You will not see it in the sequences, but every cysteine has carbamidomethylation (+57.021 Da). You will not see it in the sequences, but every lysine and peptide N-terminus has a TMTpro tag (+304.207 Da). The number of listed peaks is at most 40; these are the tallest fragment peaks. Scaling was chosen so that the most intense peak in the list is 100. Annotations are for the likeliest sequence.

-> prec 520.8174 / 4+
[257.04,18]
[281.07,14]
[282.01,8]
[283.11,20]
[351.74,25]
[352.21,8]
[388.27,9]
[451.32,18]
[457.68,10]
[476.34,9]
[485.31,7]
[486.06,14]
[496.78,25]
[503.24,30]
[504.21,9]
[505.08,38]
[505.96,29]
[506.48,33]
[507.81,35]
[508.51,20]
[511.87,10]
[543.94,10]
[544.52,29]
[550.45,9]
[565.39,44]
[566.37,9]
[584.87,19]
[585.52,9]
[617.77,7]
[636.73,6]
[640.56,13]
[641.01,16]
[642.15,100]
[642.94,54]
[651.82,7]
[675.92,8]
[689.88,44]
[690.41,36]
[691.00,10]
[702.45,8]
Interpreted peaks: y1 (451.32); y2 (565.39); y3 (702.45); y3++ (351.74); y6++ (485.31); b4++ (507.81); b6++ (584.87); b8++ (689.88); y2 isotope (566.37)
Likeliest peptide: YGGKPGPLHNK [99%]
Mods: only the fixed ones | Elemental formula: C77[13C]21H157N19[15N]6O23 | Monoisotopic mass: 2079.2411 Da | Explained intensity: 25% | Bond coverage: 6 of 10 | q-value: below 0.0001 | Protein: Putative secreted protease (KY5_3060c, A0A291Q939) | Protein positions: 143-153 | Measured neutral mass: 2079.240 Da

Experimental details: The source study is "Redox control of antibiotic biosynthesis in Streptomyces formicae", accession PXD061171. The biological source of the sample is Streptomyces formicae. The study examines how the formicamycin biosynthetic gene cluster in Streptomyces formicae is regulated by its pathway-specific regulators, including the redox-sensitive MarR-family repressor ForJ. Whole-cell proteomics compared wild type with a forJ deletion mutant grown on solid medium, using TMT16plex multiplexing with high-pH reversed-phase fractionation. Proteolysis: trypsin. The instrument in this experiment was Orbitrap Eclipse; ions were fragmented by CID. Fragment tolerance: 0.5 m/z.